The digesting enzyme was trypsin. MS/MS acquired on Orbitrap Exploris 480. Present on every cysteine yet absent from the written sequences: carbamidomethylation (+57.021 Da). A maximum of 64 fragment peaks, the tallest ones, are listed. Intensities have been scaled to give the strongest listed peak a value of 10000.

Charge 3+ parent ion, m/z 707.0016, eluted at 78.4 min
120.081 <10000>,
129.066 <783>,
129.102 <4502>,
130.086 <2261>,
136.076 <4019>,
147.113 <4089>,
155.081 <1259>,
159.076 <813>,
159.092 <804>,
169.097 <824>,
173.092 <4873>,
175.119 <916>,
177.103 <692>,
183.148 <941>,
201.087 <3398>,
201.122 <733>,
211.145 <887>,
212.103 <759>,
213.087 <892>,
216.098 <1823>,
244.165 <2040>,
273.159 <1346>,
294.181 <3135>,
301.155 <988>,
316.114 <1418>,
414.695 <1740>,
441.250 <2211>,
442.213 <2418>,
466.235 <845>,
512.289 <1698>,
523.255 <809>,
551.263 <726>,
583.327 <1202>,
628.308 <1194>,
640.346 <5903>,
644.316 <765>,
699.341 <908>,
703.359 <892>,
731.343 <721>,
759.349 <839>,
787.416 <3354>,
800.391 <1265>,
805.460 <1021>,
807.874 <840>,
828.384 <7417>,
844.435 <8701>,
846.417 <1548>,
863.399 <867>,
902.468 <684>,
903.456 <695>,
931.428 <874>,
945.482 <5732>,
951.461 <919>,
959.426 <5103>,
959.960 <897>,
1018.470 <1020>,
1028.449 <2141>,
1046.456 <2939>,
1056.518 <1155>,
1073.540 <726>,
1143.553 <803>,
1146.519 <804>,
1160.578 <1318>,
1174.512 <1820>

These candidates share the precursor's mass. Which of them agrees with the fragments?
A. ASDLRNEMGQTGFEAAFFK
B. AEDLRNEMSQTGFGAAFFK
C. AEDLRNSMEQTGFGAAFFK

(B)
Ion types: b and y; matched: 6 for A, 20 for B and 16 for C.

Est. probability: 0.99
Identified fragments: [(120.081, "imm. F"), (129.066, "int. GA"), (129.102, "y1-H2O"), (130.086, "y1-NH3"), (147.113, "y1"), (159.076, "int. TG"), (173.092, "a2"), (201.087, "b2"), (216.098, "int. SQ"), (294.181, "y2"), (316.114, "b3"), (414.695, "b7²⁺"), (441.250, "y3"), (512.289, "y4"), (583.327, "y5"), (640.346, "y6"), (699.341, "b6"), (787.416, "y7"), (800.391, "a7"), (828.384, "b7"), (844.435, "y8"), (931.428, "a8"), (945.482, "y9"), (959.426, "b8"), (959.960, "y17²⁺"), (1028.449, "b9-H2O"), (1046.456, "b9"), (1056.518, "y10-NH3"), (1073.540, "y10"), (1143.553, "y11-NH3"), (1146.519, "a10"), (1160.578, "y11"), (1174.512, "b10")]